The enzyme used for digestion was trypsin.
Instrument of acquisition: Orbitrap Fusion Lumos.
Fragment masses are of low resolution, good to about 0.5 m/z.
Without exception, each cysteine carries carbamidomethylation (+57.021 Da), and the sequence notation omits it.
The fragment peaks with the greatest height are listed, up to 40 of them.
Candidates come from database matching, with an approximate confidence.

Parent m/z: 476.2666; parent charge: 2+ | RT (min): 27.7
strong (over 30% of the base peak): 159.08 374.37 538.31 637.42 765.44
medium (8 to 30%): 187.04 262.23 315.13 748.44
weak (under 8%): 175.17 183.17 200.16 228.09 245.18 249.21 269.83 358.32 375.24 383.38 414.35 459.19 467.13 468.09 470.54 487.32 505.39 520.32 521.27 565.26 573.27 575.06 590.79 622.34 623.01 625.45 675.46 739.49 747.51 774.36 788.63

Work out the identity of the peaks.
175.17 = y1 | 262.23 = y2 | 375.24 = y3 | 538.31 = y4 | 269.83 = y4^2 | 637.42 = y5 | 765.44 = y6 | 187.04 = b2 | 315.13 = b3 | 414.35 = b4 | 521.27 = y4-NH3 | 747.51 = y6-H2O | 748.44 = y6-NH3 | 374.37 = y6-H2O^2 | 159.08 = a2

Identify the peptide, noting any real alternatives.
SVQVYLSR
Chance of being right: 0.99

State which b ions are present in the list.
b2, b3 and b4.